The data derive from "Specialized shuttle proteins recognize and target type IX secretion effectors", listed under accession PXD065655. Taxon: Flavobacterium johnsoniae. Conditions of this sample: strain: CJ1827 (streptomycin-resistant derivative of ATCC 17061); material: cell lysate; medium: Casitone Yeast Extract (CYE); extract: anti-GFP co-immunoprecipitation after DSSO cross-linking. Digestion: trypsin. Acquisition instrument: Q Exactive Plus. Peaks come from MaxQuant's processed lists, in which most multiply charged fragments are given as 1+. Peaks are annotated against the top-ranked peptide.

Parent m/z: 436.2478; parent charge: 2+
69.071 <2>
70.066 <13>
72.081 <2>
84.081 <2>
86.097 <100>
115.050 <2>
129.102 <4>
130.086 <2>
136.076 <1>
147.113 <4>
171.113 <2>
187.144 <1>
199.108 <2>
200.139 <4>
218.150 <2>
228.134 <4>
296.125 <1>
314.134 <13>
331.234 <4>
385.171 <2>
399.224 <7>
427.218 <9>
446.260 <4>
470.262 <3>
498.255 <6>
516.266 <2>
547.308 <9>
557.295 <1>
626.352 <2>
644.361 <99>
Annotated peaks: 147.113 is y1 +K, 218.150 is y2 +A, 331.234 is y3 +I, 547.308 is y5 +SE, 644.361 is y6 +P, 115.050 is b2 +GG, 228.134 is b3 +I, 129.102 is y1-18, 130.086 is y1-17, 626.352 is y6-18, 399.224 is y8-17^2, 200.139 is a3, 171.113 is internal GI, 296.125 is internal PSE-18, 314.134 is internal PSE, 427.218 is internal IPSE, 498.255 is internal PSEIA, 70.066 is immonium P, 84.081 is immonium K-17, 86.097 is immonium L/I
Possible sequences:
  GGIPSEIAK | 55%
  GGIPTDIAK | 30%
More than one peptide fits the precursor and some of the fragments.